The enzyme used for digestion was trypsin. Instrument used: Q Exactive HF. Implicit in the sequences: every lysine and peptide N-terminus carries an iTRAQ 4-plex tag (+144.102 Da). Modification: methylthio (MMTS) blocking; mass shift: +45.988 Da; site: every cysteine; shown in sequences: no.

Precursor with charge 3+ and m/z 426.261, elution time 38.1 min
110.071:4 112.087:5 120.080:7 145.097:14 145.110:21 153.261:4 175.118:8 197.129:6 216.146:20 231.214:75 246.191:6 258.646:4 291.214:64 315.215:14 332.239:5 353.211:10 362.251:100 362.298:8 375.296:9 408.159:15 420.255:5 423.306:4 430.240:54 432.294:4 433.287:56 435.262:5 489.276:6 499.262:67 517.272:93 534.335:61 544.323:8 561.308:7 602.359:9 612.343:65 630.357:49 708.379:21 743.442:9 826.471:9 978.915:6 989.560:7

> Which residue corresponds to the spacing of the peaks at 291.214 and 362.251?
Difference 71.037, in line with alanine (A) (residue mass 71.037).

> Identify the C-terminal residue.
K = lysine.

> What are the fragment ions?
cleaved tag at 145.110 | b1 at 216.146 | y1 at 291.214 | b2 at 315.215 | y2 at 362.251 | parent-H2O+++ at 420.255 | b3 at 430.240 | y3 at 433.287 | a4 at 489.276 | b4-H2O at 499.262 | b4 at 517.272 | y4 at 534.335 | a5 at 602.359 | b5-H2O at 612.343 | b5 at 630.357 | b6 at 743.442 | b7-H2O at 826.471

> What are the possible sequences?
1. AVDSLLTAAK	0.99